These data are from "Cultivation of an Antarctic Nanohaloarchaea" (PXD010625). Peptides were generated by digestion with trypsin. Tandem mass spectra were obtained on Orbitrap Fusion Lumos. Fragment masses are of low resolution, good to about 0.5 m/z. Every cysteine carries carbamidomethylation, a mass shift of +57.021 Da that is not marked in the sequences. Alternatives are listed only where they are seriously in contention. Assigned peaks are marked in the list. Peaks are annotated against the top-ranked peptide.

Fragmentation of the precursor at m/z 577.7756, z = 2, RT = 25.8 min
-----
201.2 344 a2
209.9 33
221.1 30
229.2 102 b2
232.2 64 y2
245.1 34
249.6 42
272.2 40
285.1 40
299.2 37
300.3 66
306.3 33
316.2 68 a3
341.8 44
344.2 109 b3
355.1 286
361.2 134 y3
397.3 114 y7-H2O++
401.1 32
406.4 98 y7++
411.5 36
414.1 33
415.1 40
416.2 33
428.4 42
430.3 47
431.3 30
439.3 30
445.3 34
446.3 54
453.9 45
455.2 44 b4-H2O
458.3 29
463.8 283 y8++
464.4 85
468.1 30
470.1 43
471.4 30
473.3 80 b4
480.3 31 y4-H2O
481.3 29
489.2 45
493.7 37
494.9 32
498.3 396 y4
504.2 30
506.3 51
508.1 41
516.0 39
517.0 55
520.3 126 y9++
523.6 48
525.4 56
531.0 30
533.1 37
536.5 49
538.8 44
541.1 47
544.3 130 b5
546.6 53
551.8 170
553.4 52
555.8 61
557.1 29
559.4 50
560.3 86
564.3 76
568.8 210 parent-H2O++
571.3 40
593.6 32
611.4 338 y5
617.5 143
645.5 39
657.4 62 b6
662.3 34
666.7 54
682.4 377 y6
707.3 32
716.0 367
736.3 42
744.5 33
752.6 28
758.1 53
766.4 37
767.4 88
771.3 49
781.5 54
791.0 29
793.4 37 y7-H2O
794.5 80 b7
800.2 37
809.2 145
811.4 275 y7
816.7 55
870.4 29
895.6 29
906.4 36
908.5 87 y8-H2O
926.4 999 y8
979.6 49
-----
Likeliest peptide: DIDEALHEGR
Est. probability: 0.99
Calculated mass: 1153.5364 Da; Bond coverage: 8 of 9; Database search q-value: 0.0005; Observed mass: 1153.537 Da; Residues the ladder does not order: G9-R10